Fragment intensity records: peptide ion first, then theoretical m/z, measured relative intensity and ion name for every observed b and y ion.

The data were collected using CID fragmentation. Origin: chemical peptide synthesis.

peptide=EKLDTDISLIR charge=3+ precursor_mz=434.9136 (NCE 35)
129.5760 2 b2++
175.1190 8 y1
201.1472 8 y3++
243.6316 8 b4++
244.6632 14 y4++
258.1448 1 b2
288.2030 31 y2
294.1554 1 b5++
301.2052 14 y5++
351.6689 22 b6++
358.7187 3 y6++
371.2289 3 b3
401.2871 36 y3
408.2109 29 b7++
409.2425 17 y7++
451.7269 8 b8++
486.2558 6 b4
488.3191 100 y4
508.2690 6 b9++
523.2980 2 y9++
564.8110 3 b10++
587.3035 5 b5
601.4032 10 y5
702.3304 32 b6
815.4146 7 b7
902.4465 2 b8

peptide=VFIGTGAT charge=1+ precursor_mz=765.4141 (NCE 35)
248.1241 8 y3
349.1718 16 y4
417.2496 65 b4
518.2973 100 b5
519.2773 5 y6
646.3559 12 b7
666.3457 2 y7

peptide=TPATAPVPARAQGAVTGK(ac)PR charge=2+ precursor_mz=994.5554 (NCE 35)
371.1925 7 b4
442.2296 24 b5
481.7745 2 b10++
499.2987 26 y4
517.2931 3 b11++
539.2824 6 b6
581.3224 2 b12++
591.8387 7 y11++
600.3464 24 y5
627.3573 4 y12++
638.3508 16 b7
675.8837 64 y13++
694.8859 13 b15++
699.4148 31 y6
725.4178 12 y14++
735.4036 12 b8
745.4097 4 b16++
770.4519 15 y7
773.9205 84 b17++
806.4407 12 b9
809.4628 100 y16++
827.4734 57 y8
858.9732 12 b18++
859.9866 65 y17++
895.5052 69 y18++
907.4996 6 b19++
944.0316 95 y19++
955.5320 95 y9
962.5418 87 b10
1026.5691 74 y10
1033.5789 8 b11
1161.6375 29 b12
1182.6702 14 y11
1218.6589 7 b13
1253.7073 2 y12
1289.6960 21 b14
1350.7600 18 y13
1388.7645 31 b15
1449.8285 14 y14
1489.8121 27 b16
1546.8336 19 b17
1617.9183 3 y16
1716.9391 60 b18
1718.9661 16 y17
1790.0032 5 y18
1813.9919 12 b19

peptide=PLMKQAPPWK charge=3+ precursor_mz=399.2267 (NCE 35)
147.1128 5 y1
211.1441 24 b2
215.6261 3 y3++
235.6434 3 b4++
264.1525 50 y4++
299.6710 10 y5++
333.1921 5 y2
335.1913 37 b6++
342.1846 16 b3
363.7003 8 y6++
383.7177 14 b7++
427.7478 9 y7++
430.2449 36 y3
432.2440 7 b8++
470.2795 27 b4
493.2680 69 y8++
525.2837 15 b9++
527.2977 100 y4
549.8101 43 y9++
598.3348 31 y5
669.3752 17 b6
726.3933 8 y6
854.4883 2 y7

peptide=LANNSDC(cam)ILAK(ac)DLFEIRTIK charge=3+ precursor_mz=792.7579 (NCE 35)
299.1714 3 b3
315.7185 1 y5++
413.2143 4 b4
500.2463 3 b5
510.3160 4 y8++
517.3456 2 y4
567.8295 3 y9++
615.2733 3 b6
630.4297 3 y5
652.8823 6 y10++
679.3245 2 b12++
688.4008 8 y11++
744.9429 19 y12++
759.4723 4 y6
775.3040 14 b7
801.4849 8 y13++
881.5002 37 y14++
906.5407 2 y7
930.4641 2 b16++
939.0137 69 y15++
982.5297 84 y16++
1001.4720 5 b9
1019.6248 2 y8
1039.5511 55 y17++
1059.0385 1 b18++
1072.5092 1 b10
1096.5726 100 y18++
1115.5804 5 b19++
1132.0912 18 y19++
1134.6517 1 y9
1357.6416 1 b12

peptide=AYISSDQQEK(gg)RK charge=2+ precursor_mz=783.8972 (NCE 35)
235.1077 14 b2
303.2139 13 y2
348.1918 14 b3
435.2238 12 b4
465.7594 18 y6++
523.2729 10 y7++
545.3518 47 y3
566.7889 25 y8++
610.3049 81 y9++
637.2828 16 b6
666.8469 100 y10++
674.3944 23 y4
710.8444 22 b11++
748.3786 15 y11++
765.3414 22 b7
802.4530 24 y5
893.4000 5 b8
930.5115 91 y6
1022.4425 7 b9
1045.5385 20 y7
1132.5706 27 y8
1219.6025 49 y9
1264.5804 5 b10
1332.6866 10 y10
1420.6815 3 b11